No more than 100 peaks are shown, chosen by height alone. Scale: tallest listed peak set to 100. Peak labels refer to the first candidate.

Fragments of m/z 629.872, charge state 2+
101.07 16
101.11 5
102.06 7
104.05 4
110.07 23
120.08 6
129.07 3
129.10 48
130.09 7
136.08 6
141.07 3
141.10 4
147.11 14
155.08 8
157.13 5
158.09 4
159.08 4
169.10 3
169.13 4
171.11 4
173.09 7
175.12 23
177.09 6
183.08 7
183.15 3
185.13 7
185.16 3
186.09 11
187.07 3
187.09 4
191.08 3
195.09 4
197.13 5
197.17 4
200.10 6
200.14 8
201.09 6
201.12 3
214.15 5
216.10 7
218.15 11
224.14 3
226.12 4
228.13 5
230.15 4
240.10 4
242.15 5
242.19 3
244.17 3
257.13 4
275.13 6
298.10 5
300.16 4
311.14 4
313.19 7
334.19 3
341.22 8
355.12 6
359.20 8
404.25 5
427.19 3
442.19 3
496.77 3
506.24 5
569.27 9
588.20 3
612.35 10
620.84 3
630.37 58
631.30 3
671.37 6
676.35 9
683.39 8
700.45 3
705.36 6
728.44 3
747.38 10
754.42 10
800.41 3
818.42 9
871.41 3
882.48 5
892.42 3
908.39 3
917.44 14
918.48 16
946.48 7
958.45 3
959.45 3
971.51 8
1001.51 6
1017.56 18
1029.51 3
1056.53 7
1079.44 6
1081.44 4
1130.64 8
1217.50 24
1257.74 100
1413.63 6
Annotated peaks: {"147.11": "y1 +K", "218.15": "y2 +A", "404.25": "y4 +SV", "918.48": "y9", "1017.56": "y10 +V", "1130.64": "y11 +L", "242.19": "b2 +KL", "671.37": "b6", "129.10": "y1-H2O", "130.09": "y1-NH3", "200.14": "y2-H2O", "201.12": "y2-NH3", "101.11": "a1", "102.06": "E immonium"}
Matches:
1. KLVSNELASVAK (confidence 90%)
Chemical formula: C55H99N15O18 | Calculated monoisotopic mass: 1257.7293 Da | Cleavages seen: 7 of 11 | From protein: DNA topoisomerase (ATP-hydrolyzing) (gyrA1, A0ABY3Z1W3) | Residues: 477-488 | Precursor neutral mass: 1257.729 Da

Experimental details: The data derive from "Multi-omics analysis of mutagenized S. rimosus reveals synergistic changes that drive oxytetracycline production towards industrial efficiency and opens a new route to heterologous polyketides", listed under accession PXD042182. Biological source: Streptomyces rimosus subsp. rimosus. Conditions of this sample: material: cells. Proteins were cut into peptides with trypsin. Measurements were performed with Q Exactive HF as the instrument. Fragments with a clear isotope pattern were recalculated as singly charged ions.